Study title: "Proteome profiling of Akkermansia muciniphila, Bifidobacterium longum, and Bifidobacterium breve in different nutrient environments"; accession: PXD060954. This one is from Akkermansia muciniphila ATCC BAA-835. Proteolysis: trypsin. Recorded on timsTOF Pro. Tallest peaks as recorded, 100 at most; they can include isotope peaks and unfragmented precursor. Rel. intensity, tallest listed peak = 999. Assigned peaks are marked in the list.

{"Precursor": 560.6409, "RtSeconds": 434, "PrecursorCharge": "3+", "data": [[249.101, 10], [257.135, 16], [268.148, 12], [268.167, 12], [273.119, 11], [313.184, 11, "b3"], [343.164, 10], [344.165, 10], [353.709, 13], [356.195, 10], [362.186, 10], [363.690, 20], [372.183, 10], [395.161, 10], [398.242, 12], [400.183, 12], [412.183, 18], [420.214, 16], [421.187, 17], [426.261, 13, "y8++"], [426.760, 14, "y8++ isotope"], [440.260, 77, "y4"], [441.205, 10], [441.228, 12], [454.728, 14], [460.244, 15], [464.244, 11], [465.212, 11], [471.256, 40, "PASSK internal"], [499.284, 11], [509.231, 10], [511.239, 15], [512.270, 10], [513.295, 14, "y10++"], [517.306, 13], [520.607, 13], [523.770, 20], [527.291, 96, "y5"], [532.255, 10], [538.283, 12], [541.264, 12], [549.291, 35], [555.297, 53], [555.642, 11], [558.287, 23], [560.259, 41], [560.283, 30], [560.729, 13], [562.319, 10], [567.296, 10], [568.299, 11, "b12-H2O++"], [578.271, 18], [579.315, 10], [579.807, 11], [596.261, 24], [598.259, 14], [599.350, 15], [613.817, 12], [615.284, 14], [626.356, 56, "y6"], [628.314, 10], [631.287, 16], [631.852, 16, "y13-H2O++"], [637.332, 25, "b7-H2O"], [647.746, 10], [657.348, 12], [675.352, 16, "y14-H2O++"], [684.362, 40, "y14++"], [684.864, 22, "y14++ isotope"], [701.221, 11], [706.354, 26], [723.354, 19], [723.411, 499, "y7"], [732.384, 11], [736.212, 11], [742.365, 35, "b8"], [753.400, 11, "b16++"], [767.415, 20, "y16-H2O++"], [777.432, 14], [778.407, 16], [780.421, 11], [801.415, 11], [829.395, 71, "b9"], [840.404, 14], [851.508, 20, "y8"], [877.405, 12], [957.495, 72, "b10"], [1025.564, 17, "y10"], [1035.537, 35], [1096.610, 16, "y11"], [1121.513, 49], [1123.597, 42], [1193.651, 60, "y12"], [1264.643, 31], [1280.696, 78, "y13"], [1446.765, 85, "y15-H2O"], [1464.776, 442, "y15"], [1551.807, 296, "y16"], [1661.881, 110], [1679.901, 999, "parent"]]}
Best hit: KSPSSPASSKPVSPPAR
Confidence in the match: very strong
Theoretical neutral mass: 1678.9002 Da
Error: +0.4 ppm
Intensity explained: 72%
From protein: Thioredoxin domain-containing protein (Amuc_1635, B2UM11)
Species: Akkermansia muciniphila
Precursor neutral mass: 1678.901 Da
Order not shown by the fragments: P14-A16